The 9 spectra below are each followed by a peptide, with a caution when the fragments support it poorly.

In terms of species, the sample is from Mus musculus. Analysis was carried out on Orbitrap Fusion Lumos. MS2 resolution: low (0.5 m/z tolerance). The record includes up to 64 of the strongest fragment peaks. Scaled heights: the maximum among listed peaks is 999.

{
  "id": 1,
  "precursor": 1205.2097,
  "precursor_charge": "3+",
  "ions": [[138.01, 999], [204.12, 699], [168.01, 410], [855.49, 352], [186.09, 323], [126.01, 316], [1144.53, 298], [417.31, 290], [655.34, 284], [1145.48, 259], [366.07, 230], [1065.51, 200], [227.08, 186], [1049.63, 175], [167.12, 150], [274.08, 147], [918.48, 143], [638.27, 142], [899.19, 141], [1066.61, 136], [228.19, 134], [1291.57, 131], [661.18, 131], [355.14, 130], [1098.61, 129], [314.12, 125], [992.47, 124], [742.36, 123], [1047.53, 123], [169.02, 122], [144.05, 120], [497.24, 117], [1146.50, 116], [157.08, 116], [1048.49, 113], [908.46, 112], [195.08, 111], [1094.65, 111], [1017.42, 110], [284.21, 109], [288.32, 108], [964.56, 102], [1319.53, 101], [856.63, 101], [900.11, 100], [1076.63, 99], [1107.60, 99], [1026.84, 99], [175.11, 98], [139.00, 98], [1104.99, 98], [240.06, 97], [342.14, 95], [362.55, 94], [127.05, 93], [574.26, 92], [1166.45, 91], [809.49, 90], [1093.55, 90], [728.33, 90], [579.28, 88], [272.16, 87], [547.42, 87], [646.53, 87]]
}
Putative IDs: not identified
Measured neutral mass: 3612.607 Da

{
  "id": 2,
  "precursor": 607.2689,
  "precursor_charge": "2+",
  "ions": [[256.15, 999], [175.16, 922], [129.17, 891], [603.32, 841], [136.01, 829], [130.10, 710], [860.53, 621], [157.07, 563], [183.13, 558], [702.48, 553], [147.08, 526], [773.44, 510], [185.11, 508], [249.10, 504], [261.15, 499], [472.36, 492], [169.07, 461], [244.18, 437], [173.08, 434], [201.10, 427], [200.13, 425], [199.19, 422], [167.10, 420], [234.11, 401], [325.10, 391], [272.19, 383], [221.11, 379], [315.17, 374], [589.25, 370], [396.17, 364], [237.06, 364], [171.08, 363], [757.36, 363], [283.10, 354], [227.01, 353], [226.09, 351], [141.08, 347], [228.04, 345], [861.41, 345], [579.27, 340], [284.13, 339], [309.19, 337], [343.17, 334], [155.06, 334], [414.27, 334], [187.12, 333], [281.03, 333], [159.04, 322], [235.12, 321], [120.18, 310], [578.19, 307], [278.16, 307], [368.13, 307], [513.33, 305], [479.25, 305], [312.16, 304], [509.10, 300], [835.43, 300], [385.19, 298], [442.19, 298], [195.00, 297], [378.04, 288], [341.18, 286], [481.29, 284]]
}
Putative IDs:
- S[+79.9663]DASAVMSPLR (prob. 98%)
Bond coverage: 8 of 10 | Protein: DENN domain-containing protein 5A (Dennd5a, Q6PAL8) | Measured neutral mass: 1212.523 Da
Fragment matches:
y_1: 175.16
y_3: 385.19
y_4: 472.36
y_5: 603.32
y_6: 702.48
y_7: 773.44
y_8: 860.53
b_2: 283.10
b_2-98: 185.11
b_3-98: 256.15
b_4-98: 343.17
y_8 M+1: 861.41

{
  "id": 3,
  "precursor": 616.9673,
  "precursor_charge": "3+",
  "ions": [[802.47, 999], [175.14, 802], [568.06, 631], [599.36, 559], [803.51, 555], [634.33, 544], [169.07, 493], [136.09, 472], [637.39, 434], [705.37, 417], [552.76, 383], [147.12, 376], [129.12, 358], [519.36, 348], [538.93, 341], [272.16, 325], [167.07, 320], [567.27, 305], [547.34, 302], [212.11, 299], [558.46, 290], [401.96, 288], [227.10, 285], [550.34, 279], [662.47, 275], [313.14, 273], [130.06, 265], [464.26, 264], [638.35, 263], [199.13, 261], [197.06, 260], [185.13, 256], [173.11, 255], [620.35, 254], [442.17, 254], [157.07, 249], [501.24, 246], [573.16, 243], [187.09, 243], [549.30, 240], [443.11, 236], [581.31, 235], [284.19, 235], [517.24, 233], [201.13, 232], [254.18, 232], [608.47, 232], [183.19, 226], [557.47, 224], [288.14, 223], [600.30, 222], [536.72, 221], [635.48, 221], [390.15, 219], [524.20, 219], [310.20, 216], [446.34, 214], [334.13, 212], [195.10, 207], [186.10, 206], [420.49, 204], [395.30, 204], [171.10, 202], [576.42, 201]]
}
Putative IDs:
- SPSLGNVPNT[+79.9663]PASTISAR (prob. 95%)
Bond coverage: 10 of 17 | Protein: Centrosomal protein of 170 kDa protein B (Cep170b, Q80U49) | Measured neutral mass: 1847.880 Da
Fragment matches:
y_1: 175.14
y_4: 446.34
y_5: 547.34
y_6: 634.33
y_7: 705.37
y_8: 802.47
y_10^2+: 549.30
b_2: 185.13
b_3: 272.16
b_5: 442.17
b_12^2+: 608.47
b_3-18: 254.18
b_7-18: 637.39
b_12-18^2+: 599.36
b_2-18 or y_3^2+: 167.07
y_6 M+1: 635.48
y_8 M+1: 803.51

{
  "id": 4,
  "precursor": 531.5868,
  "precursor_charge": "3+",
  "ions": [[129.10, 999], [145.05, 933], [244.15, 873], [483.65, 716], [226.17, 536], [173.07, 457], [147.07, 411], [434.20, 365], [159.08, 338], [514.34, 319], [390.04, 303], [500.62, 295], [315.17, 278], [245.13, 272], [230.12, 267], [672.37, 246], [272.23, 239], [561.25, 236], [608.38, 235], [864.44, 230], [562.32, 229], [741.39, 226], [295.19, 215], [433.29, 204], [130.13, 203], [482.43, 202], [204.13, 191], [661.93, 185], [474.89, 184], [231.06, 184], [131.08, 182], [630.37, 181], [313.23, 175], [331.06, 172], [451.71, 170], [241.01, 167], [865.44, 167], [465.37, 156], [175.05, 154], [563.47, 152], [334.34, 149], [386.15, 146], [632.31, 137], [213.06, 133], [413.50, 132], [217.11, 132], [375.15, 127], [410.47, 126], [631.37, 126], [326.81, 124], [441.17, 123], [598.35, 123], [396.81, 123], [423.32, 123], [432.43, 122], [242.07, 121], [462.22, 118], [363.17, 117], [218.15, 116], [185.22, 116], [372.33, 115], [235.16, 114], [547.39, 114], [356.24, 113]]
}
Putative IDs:
- TASAATKPHS[+79.9663]PGYPK (prob. 99%)
Bond coverage: 5 of 14 | Protein: Microtubule-associated tumor suppressor candidate 2 homolog (Mtus2, Q3UHD3) | Measured neutral mass: 1591.739 Da
Fragment matches:
y_1: 147.07
y_2: 244.15
y_5: 561.25
b_2: 173.07
b_4: 331.06
y_1-18: 129.10
y_2-18: 226.17
y_6-98: 630.37
y_8-98: 864.44
a_2: 145.05
y_7^2+ or b_9^2+: 433.29

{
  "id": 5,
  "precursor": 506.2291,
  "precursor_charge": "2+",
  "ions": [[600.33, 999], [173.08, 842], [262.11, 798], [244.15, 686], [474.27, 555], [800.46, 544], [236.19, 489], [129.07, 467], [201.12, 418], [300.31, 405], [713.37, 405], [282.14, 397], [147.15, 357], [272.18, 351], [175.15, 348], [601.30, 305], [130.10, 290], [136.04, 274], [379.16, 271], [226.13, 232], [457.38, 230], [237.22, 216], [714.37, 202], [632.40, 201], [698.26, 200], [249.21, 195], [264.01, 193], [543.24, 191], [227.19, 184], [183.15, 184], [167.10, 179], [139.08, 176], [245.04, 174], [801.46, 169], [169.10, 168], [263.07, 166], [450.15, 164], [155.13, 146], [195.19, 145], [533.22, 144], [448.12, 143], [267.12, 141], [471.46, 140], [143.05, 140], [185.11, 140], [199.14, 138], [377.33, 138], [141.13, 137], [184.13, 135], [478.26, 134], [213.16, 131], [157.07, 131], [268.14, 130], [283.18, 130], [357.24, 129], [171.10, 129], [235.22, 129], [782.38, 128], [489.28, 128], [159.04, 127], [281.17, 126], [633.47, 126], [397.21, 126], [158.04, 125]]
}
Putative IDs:
- LSLGS[+79.9663]PDSR (prob. 99%)
Bond coverage: 6 of 8 | Protein: Probable G-protein coupled receptor 162 (Gpr162, Q3UN16) | Measured neutral mass: 1010.444 Da
Fragment matches:
y_1: 175.15
y_2: 262.11
y_3: 377.33
y_4: 474.27
y_6: 698.26
b_2: 201.12
y_1-18: 157.07
y_5-98: 543.24
y_5-98^2+: 272.18
y_6-98: 600.33
y_7-98: 713.37
y_8-98: 800.46
b_2-18: 183.15
a_2: 173.08
precursor-98^2+: 457.38
y_6-98 M+1: 601.30
y_7-98 M+1: 714.37
y_8-98 M+1: 801.46

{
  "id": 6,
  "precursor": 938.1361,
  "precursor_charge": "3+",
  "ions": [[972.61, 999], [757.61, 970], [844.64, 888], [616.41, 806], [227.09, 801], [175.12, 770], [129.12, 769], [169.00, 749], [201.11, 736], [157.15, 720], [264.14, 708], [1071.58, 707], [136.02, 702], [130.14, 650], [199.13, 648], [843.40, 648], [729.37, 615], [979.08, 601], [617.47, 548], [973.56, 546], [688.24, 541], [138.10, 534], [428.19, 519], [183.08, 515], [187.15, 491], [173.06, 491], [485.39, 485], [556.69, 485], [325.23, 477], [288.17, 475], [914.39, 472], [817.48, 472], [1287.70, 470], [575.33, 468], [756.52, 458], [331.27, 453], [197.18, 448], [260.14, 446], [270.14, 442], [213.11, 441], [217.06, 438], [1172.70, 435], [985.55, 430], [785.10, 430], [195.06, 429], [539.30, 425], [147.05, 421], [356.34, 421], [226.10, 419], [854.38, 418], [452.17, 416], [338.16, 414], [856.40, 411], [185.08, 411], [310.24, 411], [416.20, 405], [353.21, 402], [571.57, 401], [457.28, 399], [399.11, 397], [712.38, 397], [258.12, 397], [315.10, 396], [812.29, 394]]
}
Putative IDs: not identified
Measured neutral mass: 2811.386 Da

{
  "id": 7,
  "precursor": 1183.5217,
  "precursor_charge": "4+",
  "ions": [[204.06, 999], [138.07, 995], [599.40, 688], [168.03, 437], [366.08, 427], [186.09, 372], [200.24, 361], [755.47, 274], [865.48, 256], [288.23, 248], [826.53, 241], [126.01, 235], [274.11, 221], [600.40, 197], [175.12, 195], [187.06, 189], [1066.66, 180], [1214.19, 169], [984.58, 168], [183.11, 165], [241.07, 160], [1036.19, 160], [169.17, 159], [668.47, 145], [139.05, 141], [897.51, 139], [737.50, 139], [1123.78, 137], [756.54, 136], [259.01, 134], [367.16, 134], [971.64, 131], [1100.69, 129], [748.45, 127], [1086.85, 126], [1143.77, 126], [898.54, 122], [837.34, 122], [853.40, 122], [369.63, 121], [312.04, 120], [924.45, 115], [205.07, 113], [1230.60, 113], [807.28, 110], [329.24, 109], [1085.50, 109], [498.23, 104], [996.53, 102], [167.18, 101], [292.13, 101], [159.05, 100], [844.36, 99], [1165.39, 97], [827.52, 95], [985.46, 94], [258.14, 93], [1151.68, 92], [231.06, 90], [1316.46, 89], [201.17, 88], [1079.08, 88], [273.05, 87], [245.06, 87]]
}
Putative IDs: unassigned
Measured neutral mass: 4730.058 Da

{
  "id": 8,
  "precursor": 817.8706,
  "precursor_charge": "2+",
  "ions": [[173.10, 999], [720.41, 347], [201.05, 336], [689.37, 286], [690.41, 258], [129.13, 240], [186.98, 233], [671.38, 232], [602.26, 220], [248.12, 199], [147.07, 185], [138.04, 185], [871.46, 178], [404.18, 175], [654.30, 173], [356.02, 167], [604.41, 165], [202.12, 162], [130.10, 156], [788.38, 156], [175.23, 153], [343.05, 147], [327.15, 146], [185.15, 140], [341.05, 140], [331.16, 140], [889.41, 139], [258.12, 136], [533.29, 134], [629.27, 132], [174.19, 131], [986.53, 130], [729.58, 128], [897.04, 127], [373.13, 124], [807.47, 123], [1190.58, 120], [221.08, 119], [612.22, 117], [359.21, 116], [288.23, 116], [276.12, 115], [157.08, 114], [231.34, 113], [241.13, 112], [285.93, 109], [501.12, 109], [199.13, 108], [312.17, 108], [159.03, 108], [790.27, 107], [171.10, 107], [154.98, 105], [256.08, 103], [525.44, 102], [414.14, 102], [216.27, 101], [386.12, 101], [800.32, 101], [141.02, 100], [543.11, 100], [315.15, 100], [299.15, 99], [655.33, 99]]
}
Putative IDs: unidentified
Measured neutral mass: 1633.727 Da

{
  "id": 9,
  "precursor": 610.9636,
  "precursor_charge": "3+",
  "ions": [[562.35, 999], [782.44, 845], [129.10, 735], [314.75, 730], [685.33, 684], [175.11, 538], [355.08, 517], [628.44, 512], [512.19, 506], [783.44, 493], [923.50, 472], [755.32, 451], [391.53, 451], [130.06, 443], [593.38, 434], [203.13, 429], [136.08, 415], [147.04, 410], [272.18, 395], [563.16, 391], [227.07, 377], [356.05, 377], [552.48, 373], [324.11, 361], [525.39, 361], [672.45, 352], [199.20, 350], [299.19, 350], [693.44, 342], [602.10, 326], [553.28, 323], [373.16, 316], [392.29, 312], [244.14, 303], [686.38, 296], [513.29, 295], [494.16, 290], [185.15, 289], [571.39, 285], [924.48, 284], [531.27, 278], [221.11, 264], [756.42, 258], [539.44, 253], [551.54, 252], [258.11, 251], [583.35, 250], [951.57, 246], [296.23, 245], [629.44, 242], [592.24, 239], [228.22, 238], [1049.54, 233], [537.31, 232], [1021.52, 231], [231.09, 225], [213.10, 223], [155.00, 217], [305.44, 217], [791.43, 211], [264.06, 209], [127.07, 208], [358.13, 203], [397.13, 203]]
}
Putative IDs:
- TEEVRAS[+79.9663]PVPGPGTPTR (prob. 95%)
Bond coverage: 7 of 16 | Protein: TBC1 domain family member 10B (Tbc1d10b, Q8BHL3) | Measured neutral mass: 1829.869 Da
Fragment matches:
y_1: 175.11
y_3: 373.16
y_5: 531.27
y_6: 628.44
y_7: 685.33
y_8: 782.44
y_8^2+: 391.53
b_2: 231.09
b_9: 1049.54
b_9^2+: 525.39
y_2-18: 258.11
b_2-18: 213.10
b_7-98: 755.32
b_9-98: 951.57
a_2: 203.13
b_12-98^2+ or b_11^2+: 602.10
y_6 M+1: 629.44
b_7-98 M+1: 756.42
y_8 M+1: 783.44